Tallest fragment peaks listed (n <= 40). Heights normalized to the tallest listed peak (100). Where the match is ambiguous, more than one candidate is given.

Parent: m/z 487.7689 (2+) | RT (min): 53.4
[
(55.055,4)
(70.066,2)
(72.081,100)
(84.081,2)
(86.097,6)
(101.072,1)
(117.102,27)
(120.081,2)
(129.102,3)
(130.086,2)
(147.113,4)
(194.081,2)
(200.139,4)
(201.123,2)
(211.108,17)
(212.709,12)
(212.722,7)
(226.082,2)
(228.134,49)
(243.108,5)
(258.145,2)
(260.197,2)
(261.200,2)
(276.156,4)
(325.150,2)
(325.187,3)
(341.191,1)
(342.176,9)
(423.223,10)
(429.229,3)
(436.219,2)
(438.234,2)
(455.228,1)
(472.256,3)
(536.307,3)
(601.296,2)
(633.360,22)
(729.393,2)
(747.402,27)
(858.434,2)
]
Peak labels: {"147.113": "y1 +K", "276.156": "y2 +E", "423.223": "y3 +F", "536.307": "y4 +L", "633.360": "y5 +P", "747.402": "y6 +N", "438.234": "y7(2+) +Q", "228.134": "b2 +VQ", "342.176": "b3 +N", "129.102": "y1-H2O", "130.086": "y1-NH3", "258.145": "y2-H2O", "729.393": "y6-H2O", "858.434": "y7-NH3", "429.229": "y7-H2O(2+)", "211.108": "b2-NH3", "325.150": "b3-NH3", "200.139": "a2", "243.108": "QN internal", "325.187": "NPL internal", "472.256": "NPLF internal", "70.066": "imm(P)", "72.081": "imm(V)", "84.081": "imm(K-NH3)", "86.097": "imm(L/I)", "101.072": "imm(Q)", "120.081": "imm(F)"}
Proposed peptide: VQNPLFEK
Confidence in the match: very strong
Modifications: none
Elemental formula: C45H71N11O13
Precursor error: -0.0 ppm
Explained intensity: 82%
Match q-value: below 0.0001
From protein: 60S ribosomal protein L8 (CNAG_05555, J9VX05)
Observed mass: 973.523 Da
Stretches of unproven order: none

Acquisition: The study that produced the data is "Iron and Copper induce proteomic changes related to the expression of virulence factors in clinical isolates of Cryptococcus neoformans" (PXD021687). The sample originates from Cryptococcus neoformans VNI. The sample: strain: clinical isolate 2807 (VNI); material: cytoplasmic protein extract of yeast cells; medium: minimal medium. Protease for the digest: trypsin. Acquisition instrument: Q Exactive HF.